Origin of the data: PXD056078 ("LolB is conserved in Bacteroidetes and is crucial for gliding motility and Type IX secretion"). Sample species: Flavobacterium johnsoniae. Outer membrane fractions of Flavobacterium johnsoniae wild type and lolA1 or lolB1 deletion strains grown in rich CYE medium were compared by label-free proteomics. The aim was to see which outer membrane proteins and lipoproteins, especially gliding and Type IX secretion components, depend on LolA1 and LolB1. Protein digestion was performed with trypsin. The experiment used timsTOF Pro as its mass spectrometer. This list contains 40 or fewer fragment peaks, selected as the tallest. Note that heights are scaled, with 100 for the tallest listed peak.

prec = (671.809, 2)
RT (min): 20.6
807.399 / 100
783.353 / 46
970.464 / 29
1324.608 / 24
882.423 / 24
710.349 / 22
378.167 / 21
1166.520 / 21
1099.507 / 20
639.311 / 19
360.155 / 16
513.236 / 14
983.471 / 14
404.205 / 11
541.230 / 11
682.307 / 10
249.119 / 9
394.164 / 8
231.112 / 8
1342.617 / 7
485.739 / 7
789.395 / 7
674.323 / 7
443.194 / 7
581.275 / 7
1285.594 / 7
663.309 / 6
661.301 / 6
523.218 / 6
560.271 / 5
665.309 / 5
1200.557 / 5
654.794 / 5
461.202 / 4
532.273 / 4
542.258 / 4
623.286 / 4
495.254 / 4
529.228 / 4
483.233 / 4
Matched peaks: 783.353: y7; 882.423: y8; 360.155: b4; 983.471: y9; 682.307: y6; 1342.617: prec; 443.194: b5-H2O; 1285.594: y12; 560.271: b6; 461.202: b5; 532.273: a6; 542.258: b6-H2O; 483.233: y9-H2O(2+)
Call: GTSNTVTTDFDGK (prob. 90%)
Mods: none
Molecular formula: C55H87N15O24
Calculated monoisotopic mass: 1341.6048 Da
Matched intensity: 28%
Cleavages seen: 5 of 12
Organism: Flavobacterium johnsoniae
Stretches of unproven order: T2-N4, T8-K13